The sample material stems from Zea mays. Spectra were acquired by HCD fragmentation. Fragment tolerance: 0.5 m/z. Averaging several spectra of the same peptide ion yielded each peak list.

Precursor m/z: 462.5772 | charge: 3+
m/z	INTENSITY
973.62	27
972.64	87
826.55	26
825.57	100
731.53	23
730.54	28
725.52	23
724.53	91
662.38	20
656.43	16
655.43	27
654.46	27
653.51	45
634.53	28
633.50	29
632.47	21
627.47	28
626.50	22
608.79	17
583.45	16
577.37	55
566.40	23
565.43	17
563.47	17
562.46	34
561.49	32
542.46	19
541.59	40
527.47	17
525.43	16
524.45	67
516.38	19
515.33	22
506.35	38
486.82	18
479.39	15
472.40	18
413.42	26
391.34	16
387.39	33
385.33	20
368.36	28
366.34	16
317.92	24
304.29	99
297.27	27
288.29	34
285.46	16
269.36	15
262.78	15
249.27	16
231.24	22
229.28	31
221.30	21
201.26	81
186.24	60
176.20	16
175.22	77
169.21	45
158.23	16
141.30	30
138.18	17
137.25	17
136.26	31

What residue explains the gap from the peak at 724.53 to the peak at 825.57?
The interval measures 101.04 and matches threonine (T), residue mass 101.05.

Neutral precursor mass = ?
Take the m/z, subtract 1.00728, multiply what remains by 3, and you get 1384.710 Da.

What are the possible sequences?
VEGQFTAEHVIR
Estimated probability: 0.99
Other contenders: none found

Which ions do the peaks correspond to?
{"158.23": "y(1)-NH3", "175.22": "y(1)", "201.26": "a(2)", "229.28": "b(2)", "262.78": "y(4)²⁺", "288.29": "y(2)", "387.39": "y(3)", "413.42": "y(7)²⁺", "486.82": "y(8)²⁺", "506.35": "y(4)-H2O", "524.45": "y(4)", "525.43": "y(4) isotope", "561.49": "b(5)", "653.51": "y(5)", "662.38": "b(6)", "724.53": "y(6)", "725.52": "y(6) isotope", "825.57": "y(7)", "826.55": "y(7) isotope", "972.64": "y(8)", "973.62": "y(8) isotope"}

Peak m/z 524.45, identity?
You are looking at y(4) at m/z 524.45, which corresponds to the last 4 residues (HVIR), charge 1+.

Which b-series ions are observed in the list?
b2, b5 and b6.

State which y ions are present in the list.
y1, y2, y3, y4, y5, y6, y7 and y8.